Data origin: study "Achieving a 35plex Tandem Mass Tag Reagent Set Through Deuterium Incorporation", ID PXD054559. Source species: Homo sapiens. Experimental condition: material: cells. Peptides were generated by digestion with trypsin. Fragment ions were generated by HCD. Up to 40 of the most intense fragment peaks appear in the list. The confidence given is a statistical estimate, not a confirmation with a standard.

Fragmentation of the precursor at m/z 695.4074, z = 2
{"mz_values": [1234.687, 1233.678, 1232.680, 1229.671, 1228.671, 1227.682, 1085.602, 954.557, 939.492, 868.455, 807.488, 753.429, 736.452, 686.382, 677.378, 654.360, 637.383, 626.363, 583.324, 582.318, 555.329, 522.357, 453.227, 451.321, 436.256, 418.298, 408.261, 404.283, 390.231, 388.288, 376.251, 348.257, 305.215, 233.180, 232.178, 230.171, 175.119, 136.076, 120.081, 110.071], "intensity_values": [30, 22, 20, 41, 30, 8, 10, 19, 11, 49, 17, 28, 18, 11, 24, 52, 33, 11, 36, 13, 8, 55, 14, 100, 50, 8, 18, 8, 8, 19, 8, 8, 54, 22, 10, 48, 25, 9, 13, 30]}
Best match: (+304.21)-MFAVDAK(+304.21)
How sure: 99%
Alternatives: none
Calculated mass: 1388.7983 Da
Precursor mass error: +1.4 ppm
Backbone bonds with an ion: 6 of 6
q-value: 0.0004
Taxon: Homo sapiens
Observed mass: 1388.800 Da
Order not fixed by the main ion series: none
Peak identities: 451.321: y1; 522.357: y2; 637.383: y3; 736.452: y4; 807.488: y5; 954.557: y6; 436.256: b1; 583.324: b2; 654.360: b3; 753.429: b4; 868.455: b5; 939.492: b6; 408.261: a1; 555.329: a2; 626.363: a3; 120.081: F immonium; 305.215: tag ion